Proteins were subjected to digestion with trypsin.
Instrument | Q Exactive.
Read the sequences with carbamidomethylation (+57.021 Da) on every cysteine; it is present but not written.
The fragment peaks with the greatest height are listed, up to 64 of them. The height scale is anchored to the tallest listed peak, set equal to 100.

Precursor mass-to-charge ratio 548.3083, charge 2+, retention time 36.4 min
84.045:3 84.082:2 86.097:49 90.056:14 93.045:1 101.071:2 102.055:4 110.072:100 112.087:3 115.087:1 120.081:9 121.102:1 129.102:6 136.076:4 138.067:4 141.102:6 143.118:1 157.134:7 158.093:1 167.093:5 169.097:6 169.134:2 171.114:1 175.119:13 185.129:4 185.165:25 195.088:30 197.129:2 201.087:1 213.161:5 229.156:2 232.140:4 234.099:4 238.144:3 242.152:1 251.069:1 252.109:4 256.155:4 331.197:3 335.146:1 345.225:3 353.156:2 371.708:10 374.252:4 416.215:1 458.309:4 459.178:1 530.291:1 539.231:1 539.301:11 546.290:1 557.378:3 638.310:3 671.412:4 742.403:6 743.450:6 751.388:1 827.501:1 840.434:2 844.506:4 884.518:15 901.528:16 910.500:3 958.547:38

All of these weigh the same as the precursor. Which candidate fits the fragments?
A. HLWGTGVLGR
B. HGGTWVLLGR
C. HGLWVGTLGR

HGGTWVLLGR, option B. b and y ions with a match: 5 for A, 15 for B and 7 for C.

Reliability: confident, 99%
Ion assignments: imm. L/I = 86.10; imm. H = 110.07; imm. R-NH3 = 112.09; int. LG-CO = 143.12; y1-NH3 = 158.09; a2 = 167.09; int. LG = 171.11; y1 = 175.12; b2 = 195.09; y2 = 232.14; b3-H2O = 234.10; b3 = 252.11; b4-H2O = 335.15; y3 = 345.23; b4 = 353.16; y4 = 458.31; b5 = 539.23; precursor-H2O^2 = 539.30; y5 = 557.38; b6 = 638.31; y6 = 743.45; b7 = 751.39; y7 = 844.51; y8 = 901.53; y9 = 958.55
Likely co-fragmented peptide: VIGGVAGLVSPK (2+), giving b2 = 213.16; y3 = 331.20; y7 = 671.41; y9 = 827.50; y10 = 884.52